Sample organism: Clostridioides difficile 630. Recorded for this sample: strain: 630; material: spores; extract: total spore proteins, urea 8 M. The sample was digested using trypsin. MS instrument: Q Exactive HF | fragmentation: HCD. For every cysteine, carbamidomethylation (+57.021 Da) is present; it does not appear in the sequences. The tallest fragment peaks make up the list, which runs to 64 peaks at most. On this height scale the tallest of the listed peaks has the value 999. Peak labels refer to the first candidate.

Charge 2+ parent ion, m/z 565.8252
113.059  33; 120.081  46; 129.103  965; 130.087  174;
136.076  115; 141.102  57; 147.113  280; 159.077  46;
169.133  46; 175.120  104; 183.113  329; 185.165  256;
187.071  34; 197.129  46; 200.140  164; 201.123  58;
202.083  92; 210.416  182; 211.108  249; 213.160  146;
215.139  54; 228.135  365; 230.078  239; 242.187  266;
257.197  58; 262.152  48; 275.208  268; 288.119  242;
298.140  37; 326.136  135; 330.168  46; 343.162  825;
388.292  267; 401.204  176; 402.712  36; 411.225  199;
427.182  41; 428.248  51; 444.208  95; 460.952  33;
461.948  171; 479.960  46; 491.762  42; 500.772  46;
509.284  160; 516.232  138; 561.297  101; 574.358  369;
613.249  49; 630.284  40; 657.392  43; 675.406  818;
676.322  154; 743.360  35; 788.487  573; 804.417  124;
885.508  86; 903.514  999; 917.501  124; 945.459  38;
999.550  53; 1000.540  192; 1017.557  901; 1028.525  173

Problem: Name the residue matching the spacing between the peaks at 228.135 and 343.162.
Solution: Observed 115.027, residue mass 115.027, matched to aspartate (D).

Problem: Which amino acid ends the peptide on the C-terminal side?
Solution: That is lysine (K).

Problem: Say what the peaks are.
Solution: y1 +K at 147.11 | y2 +K at 275.21 | y3 +L at 388.29 | y5 +GE at 574.36 | y6 +T at 675.41 | y7 +L at 788.49 | y8 +D at 903.51 | y9 +N at 1017.56 | y9^2 at 509.28 | b2 +IN at 228.14 | b3 +D at 343.16 | b7 at 743.36 | y1-H2O at 129.10 | y1-NH3 at 130.09 | y2-H2O at 257.20 | y6-H2O at 657.39 | y8-H2O at 885.51 | y9-H2O at 999.55 | y9-NH3 at 1000.54 | y9-NH3^2 at 500.77 | b2-NH3 at 211.11 | b3-NH3 at 326.14 | a2 at 200.14 | int TG at 159.08 | int GE at 187.07 | int LT-H2O at 197.13 | int ND-CO at 202.08 | int LT at 215.14 | int ND at 230.08 | int LK at 242.19 | int TGE at 288.12 | int DLT at 330.17 | int LTGE at 401.20 | int GELK at 428.25 | int NDLT at 444.21

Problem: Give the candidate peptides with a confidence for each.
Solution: INDLTGELKK
Est. probability: 99%
Next best: none close